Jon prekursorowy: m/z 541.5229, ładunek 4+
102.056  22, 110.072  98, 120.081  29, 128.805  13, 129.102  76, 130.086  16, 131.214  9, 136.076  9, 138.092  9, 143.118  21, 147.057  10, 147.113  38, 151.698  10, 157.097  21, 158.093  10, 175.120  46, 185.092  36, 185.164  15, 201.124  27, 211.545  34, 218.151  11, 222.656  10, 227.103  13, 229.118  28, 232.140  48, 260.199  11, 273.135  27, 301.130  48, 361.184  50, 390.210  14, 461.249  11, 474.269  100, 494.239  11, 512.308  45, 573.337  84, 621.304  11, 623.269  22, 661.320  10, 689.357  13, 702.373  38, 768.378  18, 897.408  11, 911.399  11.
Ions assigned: 175.120 = y1 +R; 232.140 = y2 +G; 361.184 = y3 +E; 474.269 = y4 +I; 573.337 = y5 +V; 702.373 = y6 +E; 301.130 = b2 +HY; 158.093 = y1-NH3; 273.135 = a2; 201.124 = internal EV-CO; 227.103 = internal PE; 229.118 = internal EV; 102.056 = E immonium; 110.072 = H immonium; 120.081 = F immonium; 136.076 = Y immonium
Sequences that fit:
1. HYTKPEFSKDEVEVIEGR [90%]
Molecular formula: C96H147N25O32 | Bonds covered: 7 of 17 | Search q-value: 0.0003 | Source protein: DNA mismatch repair protein MutS (mutS, P49849) | Taxon: Bacillus subtilis | Neutral mass: 2162.062 Da

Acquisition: Sample from Bacillus subtilis subsp. subtilis str. 168. Experimental condition: strain: 168. Cleaved with trypsin. The mass spectrometer used for acquisition was Q Exactive.